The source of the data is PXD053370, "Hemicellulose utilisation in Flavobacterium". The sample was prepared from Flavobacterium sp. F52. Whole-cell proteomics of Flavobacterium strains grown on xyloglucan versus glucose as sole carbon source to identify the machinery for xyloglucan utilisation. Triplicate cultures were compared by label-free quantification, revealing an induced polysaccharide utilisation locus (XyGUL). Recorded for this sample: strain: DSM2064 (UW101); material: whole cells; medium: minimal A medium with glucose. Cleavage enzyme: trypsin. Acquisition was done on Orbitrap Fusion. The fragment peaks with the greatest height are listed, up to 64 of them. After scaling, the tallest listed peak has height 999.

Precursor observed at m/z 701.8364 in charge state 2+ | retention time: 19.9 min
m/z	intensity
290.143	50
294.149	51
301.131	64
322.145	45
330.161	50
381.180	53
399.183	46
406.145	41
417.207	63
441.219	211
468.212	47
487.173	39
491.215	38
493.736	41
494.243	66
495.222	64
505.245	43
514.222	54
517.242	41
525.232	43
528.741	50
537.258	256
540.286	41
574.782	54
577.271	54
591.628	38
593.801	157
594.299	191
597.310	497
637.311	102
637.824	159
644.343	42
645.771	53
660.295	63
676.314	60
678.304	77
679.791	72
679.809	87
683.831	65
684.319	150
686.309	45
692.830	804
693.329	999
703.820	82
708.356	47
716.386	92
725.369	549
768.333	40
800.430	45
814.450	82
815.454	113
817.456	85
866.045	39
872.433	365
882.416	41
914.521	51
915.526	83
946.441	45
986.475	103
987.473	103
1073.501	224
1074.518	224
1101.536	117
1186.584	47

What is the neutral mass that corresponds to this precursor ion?
1401.658 Da, found by subtracting 1.00728 from the m/z and multiplying the difference by 2.

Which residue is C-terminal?
Arginine, i.e. R.

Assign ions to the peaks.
[(330.161, "b3"), (399.183, "b4-H2O"), (441.219, "y3"), (493.736, "y8^2"), (514.222, "b5-NH3"), (528.741, "y9-NH3^2"), (537.258, "y9^2"), (540.286, "y4"), (593.801, "y10^2"), (594.299, "y10^2 13C"), (597.310, "y5"), (637.311, "y11^2"), (660.295, "b6-H2O"), (678.304, "b6"), (692.830, "p-H2O^2"), (693.329, "p-NH3^2"), (708.356, "y6-NH3"), (725.369, "y6"), (872.433, "y7"), (986.475, "y8"), (987.473, "y8 13C"), (1073.501, "y9"), (1186.584, "y10")]

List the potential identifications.
ESLSNFQGVEHR, very high, 99%

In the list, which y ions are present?
y3, y4, y5, y6, y7, y8, y9, y10 and y11.

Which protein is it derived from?
UDP-N-acetylmuramoylalanine--D-glutamate ligase (murD, A0A444W1F9, Flavobacterium anhuiense), residues 297 to 308.